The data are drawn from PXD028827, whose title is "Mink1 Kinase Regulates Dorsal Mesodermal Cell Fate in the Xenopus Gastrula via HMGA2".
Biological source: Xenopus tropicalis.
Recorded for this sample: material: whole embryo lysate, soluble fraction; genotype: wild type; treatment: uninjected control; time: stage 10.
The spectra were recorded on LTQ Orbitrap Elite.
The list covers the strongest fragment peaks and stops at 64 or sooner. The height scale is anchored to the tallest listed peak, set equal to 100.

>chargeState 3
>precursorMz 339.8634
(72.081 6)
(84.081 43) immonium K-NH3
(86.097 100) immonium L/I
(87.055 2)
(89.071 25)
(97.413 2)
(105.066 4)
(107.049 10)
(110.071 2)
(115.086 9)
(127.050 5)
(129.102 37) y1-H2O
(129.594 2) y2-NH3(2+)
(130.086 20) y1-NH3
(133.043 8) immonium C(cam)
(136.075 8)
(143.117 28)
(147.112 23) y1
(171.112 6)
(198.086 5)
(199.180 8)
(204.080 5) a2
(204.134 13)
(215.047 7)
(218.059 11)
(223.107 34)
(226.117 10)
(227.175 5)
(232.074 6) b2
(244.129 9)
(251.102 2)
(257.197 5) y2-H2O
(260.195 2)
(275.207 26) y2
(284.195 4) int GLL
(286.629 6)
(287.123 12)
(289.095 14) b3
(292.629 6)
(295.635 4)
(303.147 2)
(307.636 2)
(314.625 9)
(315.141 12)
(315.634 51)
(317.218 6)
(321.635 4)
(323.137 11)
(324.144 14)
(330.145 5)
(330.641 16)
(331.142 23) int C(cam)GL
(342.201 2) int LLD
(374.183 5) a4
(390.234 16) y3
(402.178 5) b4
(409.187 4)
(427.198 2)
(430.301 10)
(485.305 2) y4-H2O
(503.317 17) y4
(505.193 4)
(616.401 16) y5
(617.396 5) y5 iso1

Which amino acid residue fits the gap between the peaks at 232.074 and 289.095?
The spacing of 57.021 matches glycine (G), whose residue mass is 57.021.

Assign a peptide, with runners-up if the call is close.
1) AC(cam)GLLLDKK [high, 99%]

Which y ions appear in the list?
y1, y2, y3, y4 and y5.

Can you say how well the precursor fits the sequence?
Compared with the calculated m/z (339.8636), the error amounts to -0.5 ppm.

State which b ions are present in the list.
b2, b3 and b4.